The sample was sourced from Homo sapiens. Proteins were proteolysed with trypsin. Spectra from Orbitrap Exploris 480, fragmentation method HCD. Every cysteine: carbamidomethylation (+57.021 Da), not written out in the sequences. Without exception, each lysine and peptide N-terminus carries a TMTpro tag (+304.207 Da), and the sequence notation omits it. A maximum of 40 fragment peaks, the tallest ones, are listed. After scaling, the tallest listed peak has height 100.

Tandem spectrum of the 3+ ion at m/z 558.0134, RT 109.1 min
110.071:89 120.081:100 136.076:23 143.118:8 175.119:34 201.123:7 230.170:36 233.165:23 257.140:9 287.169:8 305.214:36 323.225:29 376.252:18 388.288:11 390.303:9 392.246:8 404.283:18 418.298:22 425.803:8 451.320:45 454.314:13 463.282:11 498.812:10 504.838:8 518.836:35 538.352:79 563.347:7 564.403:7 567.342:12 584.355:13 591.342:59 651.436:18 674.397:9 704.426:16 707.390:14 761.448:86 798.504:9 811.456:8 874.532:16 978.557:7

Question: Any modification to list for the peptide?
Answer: No reportable modification.

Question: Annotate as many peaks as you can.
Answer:
  120.081 imm(F)
  201.123 int IS
  305.214 intact tag
  376.252 b1
  451.320 y1
  463.282 b2
  538.352 y2
  563.347 a3
  591.342 b3
  651.436 y3
  704.426 b4
  761.448 b5
  798.504 y4
  874.532 b6

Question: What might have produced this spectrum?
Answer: ASQLGIFISK
Certainty: 99%

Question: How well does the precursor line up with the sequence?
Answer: With a calculated m/z of 558.0145, the error comes to -2.0 ppm.

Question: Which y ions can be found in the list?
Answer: y1, y2, y3 and y4.